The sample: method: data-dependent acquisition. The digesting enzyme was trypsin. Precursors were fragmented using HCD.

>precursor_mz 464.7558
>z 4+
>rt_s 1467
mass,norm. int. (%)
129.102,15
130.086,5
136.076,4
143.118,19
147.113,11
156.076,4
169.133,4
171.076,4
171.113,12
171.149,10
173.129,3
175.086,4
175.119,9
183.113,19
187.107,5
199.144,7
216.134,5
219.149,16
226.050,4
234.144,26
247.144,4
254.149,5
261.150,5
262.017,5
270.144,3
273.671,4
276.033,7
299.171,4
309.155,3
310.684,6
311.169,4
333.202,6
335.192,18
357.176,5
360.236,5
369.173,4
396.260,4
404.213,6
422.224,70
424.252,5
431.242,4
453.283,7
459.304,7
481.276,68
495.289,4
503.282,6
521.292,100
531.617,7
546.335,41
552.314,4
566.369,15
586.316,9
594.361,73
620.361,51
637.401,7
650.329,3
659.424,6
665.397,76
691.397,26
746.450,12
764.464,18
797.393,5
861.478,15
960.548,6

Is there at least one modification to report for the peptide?
Affirmative: carbamidomethylation on K15.

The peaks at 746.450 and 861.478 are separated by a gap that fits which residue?
For a gap of 115.028, the match is aspartate (D), with residue mass 115.027.

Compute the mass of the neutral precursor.
By the relation M = (m/z − 1.00728) × 4, M is 1854.994 Da.

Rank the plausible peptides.
VFQTHSPVVDSISVK[Carbamidomethyl]R
Chance of being right: 90%

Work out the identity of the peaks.
175.119 [y1] | 219.149 [a2] | 247.144 [b2] | 273.671 [y4^2] | 360.236 [y2] | 431.242 [y7^2] | 459.304 [y3] | 546.335 [y4] | 586.316 [y15^3] | 659.424 [y5] | 746.450 [y6] | 797.393 [b7] | 861.478 [y7] | 960.548 [y8]